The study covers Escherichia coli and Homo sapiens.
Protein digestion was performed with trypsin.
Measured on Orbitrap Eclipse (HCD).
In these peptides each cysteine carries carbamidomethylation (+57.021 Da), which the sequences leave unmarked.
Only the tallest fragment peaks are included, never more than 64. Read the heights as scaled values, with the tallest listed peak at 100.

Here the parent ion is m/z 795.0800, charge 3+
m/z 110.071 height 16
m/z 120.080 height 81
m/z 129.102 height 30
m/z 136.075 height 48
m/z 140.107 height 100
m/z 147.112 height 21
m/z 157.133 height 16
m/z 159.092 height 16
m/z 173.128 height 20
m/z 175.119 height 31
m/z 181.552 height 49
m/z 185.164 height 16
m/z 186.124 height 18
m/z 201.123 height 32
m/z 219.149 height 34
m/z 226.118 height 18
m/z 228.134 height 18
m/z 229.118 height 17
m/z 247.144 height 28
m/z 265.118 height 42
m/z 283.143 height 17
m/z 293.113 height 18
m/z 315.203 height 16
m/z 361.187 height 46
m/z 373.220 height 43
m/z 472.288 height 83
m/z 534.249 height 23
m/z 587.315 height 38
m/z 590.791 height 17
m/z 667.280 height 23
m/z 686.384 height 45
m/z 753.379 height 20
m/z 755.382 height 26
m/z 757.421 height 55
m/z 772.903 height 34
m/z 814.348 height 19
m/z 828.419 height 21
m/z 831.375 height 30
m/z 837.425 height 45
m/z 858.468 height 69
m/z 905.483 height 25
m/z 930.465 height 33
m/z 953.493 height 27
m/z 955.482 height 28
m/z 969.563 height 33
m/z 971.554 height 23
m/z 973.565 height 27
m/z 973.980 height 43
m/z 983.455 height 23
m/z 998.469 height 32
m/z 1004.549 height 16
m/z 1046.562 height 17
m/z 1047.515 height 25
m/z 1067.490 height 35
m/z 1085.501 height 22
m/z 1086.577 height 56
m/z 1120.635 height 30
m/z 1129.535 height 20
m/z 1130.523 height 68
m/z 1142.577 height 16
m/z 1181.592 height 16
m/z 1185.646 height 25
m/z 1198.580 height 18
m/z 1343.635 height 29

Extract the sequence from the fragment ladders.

The precursor at m/z 795.0800 with charge 3+ has a neutral mass of 2382.218 Da.

y-ion series, C-terminus onward, starting at 19.018 (water plus a proton):
y1 175.119: +156.101 = R
y3 373.220: +198.101 = a gap that may be P + T (this step gives no order)
y4 472.288: +99.068 = V
y5 587.315: +115.027 = D
y6 686.384: +99.069 = V
y7 757.421: +71.037 = A
y8 858.468: +101.047 = T
y9 971.554: +113.086 = L/I
y10 1086.577: +115.023 = D
y11 1185.646: +99.069 = V
Spacing between the final y ion and MH+: 1197.58 = an open gap

b series | from N-terminus | start H+ (1.007):
b ion 667.280: +666.273 = an open gap
b ion 814.348: +147.068 = F
b ion 998.469: +184.121 = a gap that may be A + L/I (this step gives no order)
b ion 1085.501: +87.032 = S
b ion 1198.580: +113.079 = L/I

Reading, N- to C-terminus: (666.273 Da)F(184.121 Da)SLVDLTAVDV(198.101 Da)R (unresolved stretches are given as masses). L is written for L/I.

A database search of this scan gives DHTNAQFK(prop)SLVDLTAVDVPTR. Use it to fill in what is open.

666.273: DHTNAQ, 666.272 by calculation
184.121: K(prop), 184.121 by calculation
198.101: PT, 198.100 by calculation
Its calculated mass is 2382.218 Da, and the precursor gives 2382.218.

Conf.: 0.90
Fragment ions:
175.12,y1
373.22,y3
472.29,y4
587.32,y5
686.38,y6
757.42,y7
858.47,y8
971.55,y9
1086.58,y10
1185.65,y11
667.28,b6
814.35,b7
998.47,b8
1085.50,b9
1198.58,b10
228.13,y4-NH3^2+
1067.49,b9-H2O
534.25,b9-H2O^2+
590.79,b10-H2O^2+
110.07,imm. H
120.08,imm. F